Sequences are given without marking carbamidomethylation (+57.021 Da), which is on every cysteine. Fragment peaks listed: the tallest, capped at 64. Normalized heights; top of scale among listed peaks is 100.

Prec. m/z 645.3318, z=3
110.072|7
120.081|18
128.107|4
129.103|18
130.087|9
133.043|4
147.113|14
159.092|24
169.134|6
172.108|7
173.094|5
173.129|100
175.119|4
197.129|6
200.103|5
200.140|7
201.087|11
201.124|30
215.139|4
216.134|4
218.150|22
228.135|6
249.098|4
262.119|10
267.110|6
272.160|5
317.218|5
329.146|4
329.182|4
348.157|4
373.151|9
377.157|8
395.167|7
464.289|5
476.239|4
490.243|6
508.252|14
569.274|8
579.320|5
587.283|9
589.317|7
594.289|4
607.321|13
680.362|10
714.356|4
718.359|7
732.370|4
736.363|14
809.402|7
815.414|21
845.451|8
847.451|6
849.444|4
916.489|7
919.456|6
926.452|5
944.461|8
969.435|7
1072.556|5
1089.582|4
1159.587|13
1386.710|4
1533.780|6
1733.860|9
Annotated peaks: 173.129: a2, 201.124: b2, 218.150: y2, 815.414: y7, 120.081: imm F, 129.103: y1-18, 147.113: y1, 1159.587: y10, 201.087: int. AE, 262.119: int. FN, 1733.860: y15, 130.087: y1-17, 944.461: y8, 589.317: y5, 200.140: y2-18, 718.359: y6, 1533.780: y13, 228.135: int. NL, 1072.556: y9, 272.160: b3, 926.452: y8-18, 1386.710: y12, 329.182: y3-18, 348.157: int. AEF, 476.239: y4, 216.134: int. SK
Rank 1: SLAEFNLSKEPELEEAK
Reliability: 99%
Other possibilities: n/a
Chemical formula: C85H136N20O31
Error: +2.9 ppm
Share of listed intensity explained: 57%
Bonds covered: 13 of 16
From protein: SFRICE_003121 (LOC118274903, A0A2H1V3M7)
Residues: 57-73
Order taken from the database: S1-L2, N6-L7

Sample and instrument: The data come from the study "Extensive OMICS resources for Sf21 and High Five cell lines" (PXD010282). The study covers Spodoptera frugiperda and Trichoplusia ni. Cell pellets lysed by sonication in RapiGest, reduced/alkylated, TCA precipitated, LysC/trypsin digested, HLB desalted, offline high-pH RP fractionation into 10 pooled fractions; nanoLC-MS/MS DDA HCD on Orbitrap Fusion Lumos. The sample: strain: Sf21; material: cells; extract: tryptic peptides, high pH reversed-phase prefractionated; method: MaxQuant Andromeda peak list, HCD FTMS. Proteolysis was carried out with trypsin. Note that fragments of known charge are reported as if singly charged.